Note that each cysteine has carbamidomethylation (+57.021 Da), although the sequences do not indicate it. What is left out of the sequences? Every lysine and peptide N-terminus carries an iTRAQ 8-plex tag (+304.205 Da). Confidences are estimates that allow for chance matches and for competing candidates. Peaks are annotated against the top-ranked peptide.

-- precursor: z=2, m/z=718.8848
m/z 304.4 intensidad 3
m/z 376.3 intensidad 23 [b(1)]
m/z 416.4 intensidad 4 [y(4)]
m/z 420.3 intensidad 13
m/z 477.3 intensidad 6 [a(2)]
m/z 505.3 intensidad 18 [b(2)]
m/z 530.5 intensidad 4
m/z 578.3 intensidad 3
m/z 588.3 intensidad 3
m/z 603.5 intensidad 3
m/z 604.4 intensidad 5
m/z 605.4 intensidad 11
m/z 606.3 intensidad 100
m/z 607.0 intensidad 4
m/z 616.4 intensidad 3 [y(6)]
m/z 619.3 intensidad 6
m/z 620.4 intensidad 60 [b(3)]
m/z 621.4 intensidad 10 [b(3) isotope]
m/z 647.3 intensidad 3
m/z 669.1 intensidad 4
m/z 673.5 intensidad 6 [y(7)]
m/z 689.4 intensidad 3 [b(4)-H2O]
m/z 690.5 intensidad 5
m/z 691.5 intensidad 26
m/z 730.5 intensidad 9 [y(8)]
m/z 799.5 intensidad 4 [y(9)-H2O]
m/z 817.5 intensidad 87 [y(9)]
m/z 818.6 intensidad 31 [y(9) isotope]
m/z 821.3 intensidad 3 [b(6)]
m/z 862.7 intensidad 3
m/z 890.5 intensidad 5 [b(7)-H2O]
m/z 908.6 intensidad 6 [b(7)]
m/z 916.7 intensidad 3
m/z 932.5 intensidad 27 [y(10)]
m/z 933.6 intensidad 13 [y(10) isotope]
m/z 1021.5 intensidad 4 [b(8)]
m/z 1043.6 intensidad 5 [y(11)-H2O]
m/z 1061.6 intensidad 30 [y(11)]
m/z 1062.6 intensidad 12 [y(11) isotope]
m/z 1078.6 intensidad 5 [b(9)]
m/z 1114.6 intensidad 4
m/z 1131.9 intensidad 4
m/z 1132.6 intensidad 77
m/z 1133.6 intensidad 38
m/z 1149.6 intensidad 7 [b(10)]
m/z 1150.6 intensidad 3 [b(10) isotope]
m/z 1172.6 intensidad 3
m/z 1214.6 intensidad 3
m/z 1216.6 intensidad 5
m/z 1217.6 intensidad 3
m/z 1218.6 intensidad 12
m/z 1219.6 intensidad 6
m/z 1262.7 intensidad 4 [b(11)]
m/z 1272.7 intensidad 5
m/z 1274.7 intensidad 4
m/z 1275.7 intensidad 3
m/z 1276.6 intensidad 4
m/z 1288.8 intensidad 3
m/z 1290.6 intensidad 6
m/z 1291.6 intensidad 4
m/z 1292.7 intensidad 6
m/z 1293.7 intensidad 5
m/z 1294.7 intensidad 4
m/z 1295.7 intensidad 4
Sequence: AEDSGGSLGALR, 99%
Modified residues: only the fixed ones | Theoretical neutral mass: 1435.7574 Da | Mass error: -1.6 ppm | Explained intensity: 49% | Bonds covered: 11 of 11 | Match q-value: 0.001

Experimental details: The sample was sourced from Rattus rattus. Sample details: material: INS-1E insulinoma cells; strain: INS-1E. Protein cleavage by trypsin. MS/MS on LTQ Orbitrap Velos, fragmentation by CID. MS2 resolution: low (0.5 m/z tolerance).